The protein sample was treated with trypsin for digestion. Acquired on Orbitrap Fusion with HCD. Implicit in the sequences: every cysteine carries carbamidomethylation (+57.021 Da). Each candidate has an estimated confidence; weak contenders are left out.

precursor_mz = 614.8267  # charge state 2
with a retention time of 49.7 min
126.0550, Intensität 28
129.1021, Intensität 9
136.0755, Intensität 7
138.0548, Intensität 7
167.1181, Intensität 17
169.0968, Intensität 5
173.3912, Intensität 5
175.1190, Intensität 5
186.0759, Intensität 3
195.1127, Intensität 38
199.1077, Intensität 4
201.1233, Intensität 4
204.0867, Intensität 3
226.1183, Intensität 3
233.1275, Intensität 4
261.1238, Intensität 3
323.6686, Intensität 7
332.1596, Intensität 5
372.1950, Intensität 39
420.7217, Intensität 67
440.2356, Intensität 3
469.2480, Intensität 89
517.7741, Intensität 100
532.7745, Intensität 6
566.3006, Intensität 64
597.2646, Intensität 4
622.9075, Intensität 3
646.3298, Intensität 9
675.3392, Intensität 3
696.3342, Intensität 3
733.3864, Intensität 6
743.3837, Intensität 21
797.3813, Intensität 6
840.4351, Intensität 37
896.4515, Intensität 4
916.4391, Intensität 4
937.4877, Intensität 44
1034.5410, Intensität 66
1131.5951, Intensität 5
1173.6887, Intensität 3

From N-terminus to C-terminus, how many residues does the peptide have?
It has 12 residues.

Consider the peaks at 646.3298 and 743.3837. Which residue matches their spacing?
The residue matching the gap of 97.0539 is proline (P), residue mass 97.0528.

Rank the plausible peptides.
PPPPPPPYGPGR
Confidence: 99%

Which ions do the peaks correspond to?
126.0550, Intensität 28 [?]
129.1021, Intensität 9 [?]
136.0755, Intensität 7 [immonium Y]
138.0548, Intensität 7 [?]
167.1181, Intensität 17 [a2]
169.0968, Intensität 5 [?]
173.3912, Intensität 5 [?]
175.1190, Intensität 5 [y1]
186.0759, Intensität 3 [?]
195.1127, Intensität 38 [b2]
199.1077, Intensität 4 [?]
201.1233, Intensität 4 [?]
204.0867, Intensität 3 [?]
226.1183, Intensität 3 [?]
233.1275, Intensität 4 [internal PY-CO]
261.1238, Intensität 3 [internal PY]
323.6686, Intensität 7 [y6^2+]
332.1596, Intensität 5 [?]
372.1950, Intensität 39 [y7^2+]
420.7217, Intensität 67 [y8^2+]
440.2356, Intensität 3 [?]
469.2480, Intensität 89 [y9^2+]
517.7741, Intensität 100 [y10^2+]
532.7745, Intensität 6 [?]
566.3006, Intensität 64 [y11^2+]
597.2646, Intensität 4 [?]
622.9075, Intensität 3 [?]
646.3298, Intensität 9 [y6]
675.3392, Intensität 3 [?]
696.3342, Intensität 3 [?]
733.3864, Intensität 6 [?]
743.3837, Intensität 21 [y7]
797.3813, Intensität 6 [?]
840.4351, Intensität 37 [y8]
896.4515, Intensität 4 [?]
916.4391, Intensität 4 [?]
937.4877, Intensität 44 [y9]
1034.5410, Intensität 66 [y10]
1131.5951, Intensität 5 [y11]
1173.6887, Intensität 3 [?]

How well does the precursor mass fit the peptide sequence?
Theoretical m/z 614.8273; mass error -1.0 ppm.

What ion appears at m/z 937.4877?
m/z 937.4877 is identified as y9, representing the last 9 residues (PPPPYGPGR), charge 1+.

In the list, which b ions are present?
b2.

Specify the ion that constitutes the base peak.
m/z 517.7741 = y10^2+; the last 10 residues (PPPPPYGPGR), charge 2+.